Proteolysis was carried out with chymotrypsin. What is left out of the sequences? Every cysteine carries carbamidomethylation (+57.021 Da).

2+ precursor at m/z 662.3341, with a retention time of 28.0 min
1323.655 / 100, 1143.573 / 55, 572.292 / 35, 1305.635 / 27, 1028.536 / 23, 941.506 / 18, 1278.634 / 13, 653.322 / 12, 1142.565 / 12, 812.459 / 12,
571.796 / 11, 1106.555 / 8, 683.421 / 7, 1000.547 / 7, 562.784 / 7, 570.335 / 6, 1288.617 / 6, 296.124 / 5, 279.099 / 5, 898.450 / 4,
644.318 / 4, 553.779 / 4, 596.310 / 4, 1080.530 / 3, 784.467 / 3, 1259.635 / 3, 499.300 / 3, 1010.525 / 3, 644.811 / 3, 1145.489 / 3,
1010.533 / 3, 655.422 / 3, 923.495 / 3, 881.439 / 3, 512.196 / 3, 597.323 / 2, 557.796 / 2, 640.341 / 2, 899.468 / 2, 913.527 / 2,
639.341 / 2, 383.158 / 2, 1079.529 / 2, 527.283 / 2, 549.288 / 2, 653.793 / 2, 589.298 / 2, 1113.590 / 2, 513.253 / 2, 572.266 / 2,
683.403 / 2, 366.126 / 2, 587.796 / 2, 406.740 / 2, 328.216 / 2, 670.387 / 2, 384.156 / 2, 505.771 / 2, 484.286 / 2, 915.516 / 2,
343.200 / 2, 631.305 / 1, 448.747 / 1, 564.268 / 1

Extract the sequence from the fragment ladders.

In neutral form, the 2+ precursor at m/z 662.3341 has a mass of 1322.654 Da.

y series, read from the C-terminus, beginning at water plus a proton (19.018):
y2 296.124: +277.106 = a gap that fits N + Y (order open)
y3 383.158: +87.034 = S
y4 512.196: +129.038 = E
y ion 1080.530: +568.334 = a gap of unknown composition
The last y ion falls 243.13 short of MH+, which corresponds to a gap that fits D + K, or R + S (order open)

b series read N-terminus first; origin at a proton (1.007):
b ion 343.200: +342.193 = a gap that fits R + W (order open)
b ion 499.300: +156.100 = R
b ion 570.335: +71.035 = A
b ion 683.421: +113.086 = L/I
b ion 812.459: +129.038 = E
b ion 941.506: +129.047 = E
b ion 1028.536: +87.030 = S
b ion 1142.565: +114.029 = N
From the end of the b ladder to the whole peptide (MH+, less water): 163.09 = Y

b 343.200 plus y 1080.530 differs from the neutral mass plus two protons by 99.06 = V

Combined: {243.13}VRALEESNY. These steps give only the mass of each gap. L is written for L/I.

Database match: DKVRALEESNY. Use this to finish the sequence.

The gap of 243.13 is DK, calculated 243.122.
Peptide mass: 1322.647 Da (calculated).

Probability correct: 0.99
Peak labels:
y2-NH3+ 279.10
y2+ 296.12
b3+ 343.20
y3-NH3+ 366.13
y3+ 383.16
b7++ 406.74
b4+ 499.30
b9-H2O++ 505.77
y4+ 512.20
b10-H2O++ 562.78
b5+ 570.34
b10++ 571.80
y10-NH3++ 596.31
parent-H2O++ 653.32
a6+ 655.42
b6+ 683.42
a7+ 784.47
b7+ 812.46
b8-H2O+ 923.50
b8+ 941.51
a9+ 1000.55
b9-H2O+ 1010.53
b9+ 1028.54
y9+ 1080.53
b10+ 1142.57
parent+ 1323.66